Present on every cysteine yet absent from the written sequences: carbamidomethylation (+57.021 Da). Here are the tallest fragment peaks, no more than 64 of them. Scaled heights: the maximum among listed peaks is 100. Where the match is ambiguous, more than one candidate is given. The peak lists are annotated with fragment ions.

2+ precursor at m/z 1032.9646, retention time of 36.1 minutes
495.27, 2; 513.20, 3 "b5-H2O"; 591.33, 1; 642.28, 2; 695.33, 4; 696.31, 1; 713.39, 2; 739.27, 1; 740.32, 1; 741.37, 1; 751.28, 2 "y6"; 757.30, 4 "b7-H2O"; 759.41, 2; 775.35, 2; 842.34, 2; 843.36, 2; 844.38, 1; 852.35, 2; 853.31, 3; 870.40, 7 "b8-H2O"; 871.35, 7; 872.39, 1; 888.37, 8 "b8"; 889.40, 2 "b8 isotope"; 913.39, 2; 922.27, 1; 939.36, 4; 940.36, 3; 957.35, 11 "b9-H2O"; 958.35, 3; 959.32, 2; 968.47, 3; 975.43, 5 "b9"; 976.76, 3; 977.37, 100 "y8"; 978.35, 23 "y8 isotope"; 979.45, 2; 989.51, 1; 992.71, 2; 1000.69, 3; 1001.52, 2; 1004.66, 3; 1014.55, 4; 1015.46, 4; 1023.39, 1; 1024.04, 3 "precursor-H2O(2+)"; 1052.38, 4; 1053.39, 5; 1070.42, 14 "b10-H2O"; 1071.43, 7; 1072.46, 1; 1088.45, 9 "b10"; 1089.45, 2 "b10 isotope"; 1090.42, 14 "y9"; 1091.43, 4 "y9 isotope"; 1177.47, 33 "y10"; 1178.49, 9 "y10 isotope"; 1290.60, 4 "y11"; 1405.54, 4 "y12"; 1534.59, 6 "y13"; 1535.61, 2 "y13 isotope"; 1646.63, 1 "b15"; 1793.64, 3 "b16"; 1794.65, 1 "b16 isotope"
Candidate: SENSIEDISLPECTAM(+15.99)PR
Confidence: 0.99
Lower-ranked matches: -
Modifications: oxidation on M16 | Molecular formula: C83H137N23O34S2 | Precursor mass error: +0.3 ppm | Cleavages seen: 9 of 17 | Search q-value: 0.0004 | Observed mass: 2063.915 Da | Peptide ends: one end was not made by the enzyme | Residues whose order the peaks leave open: S1-I5, P11-E12, C13-A15, P17-R18

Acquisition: Experimental condition: run type: standard; material: synthetic tryptic peptide pool. The fragmentation method was CID, and the measurements were made on Orbitrap Fusion ETD. The fragment scans are low resolution (about ±0.5 m/z). The peptides are synthetic standards.